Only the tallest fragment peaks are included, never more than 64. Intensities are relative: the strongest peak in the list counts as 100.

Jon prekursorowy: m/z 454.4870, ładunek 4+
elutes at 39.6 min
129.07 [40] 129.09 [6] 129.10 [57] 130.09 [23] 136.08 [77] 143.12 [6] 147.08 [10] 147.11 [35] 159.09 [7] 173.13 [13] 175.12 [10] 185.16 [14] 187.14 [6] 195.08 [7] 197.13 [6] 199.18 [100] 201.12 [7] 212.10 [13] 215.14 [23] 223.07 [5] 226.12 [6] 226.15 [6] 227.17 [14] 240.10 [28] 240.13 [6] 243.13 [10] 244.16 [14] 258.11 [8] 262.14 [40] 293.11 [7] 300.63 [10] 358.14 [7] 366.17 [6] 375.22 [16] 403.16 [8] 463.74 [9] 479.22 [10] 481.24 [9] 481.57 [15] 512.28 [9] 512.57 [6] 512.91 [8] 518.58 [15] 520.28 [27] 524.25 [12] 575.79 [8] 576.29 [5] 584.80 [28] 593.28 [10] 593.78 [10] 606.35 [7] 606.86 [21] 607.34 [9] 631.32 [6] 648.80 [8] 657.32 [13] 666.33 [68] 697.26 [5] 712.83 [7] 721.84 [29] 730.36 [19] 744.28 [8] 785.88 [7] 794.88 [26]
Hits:
* LIEQYELREEHIDK, probability 99%
Molecular formula: C80H127N21O27 | Calculated monoisotopic mass: 1813.9210 Da | Matched intensity: 65% | Bond coverage: 10 of 13 | Protein's organism: Homo sapiens | Neutral mass: 1813.919 Da
What each peak is: a2 = 199.18; imm. Y = 136.08; y10²⁺ = 666.33; y1-H2O = 129.10; y2 = 262.14; y1 = 147.11; y11-NH3²⁺ = 721.84; int EQ-H2O = 240.10; y9²⁺ = 584.80; y8²⁺ = 520.28; y12²⁺ = 794.88; int IE-CO = 215.14; y1-NH3 = 130.09; y11²⁺ = 730.36; y3 = 375.22; b2 = 227.17; y10-H2O²⁺ = 657.32; int IE = 243.13; y4 = 512.28; y7²⁺ = 463.74; y9-H2O²⁺ = 575.79; int EQ = 258.11; y12-H2O²⁺ = 785.88; int YE = 293.11; int HID = 366.17; y9-NH3²⁺ = 576.29

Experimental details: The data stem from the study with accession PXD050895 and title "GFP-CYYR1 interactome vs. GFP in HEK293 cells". The sample comes from Homo sapiens. The sample: strain: HEK293; material: cell lysate; extract: GFP-Trap affinity pull-down. The protease here was trypsin. Note that the data were acquired on Q Exactive HF-X with HCD fragmentation.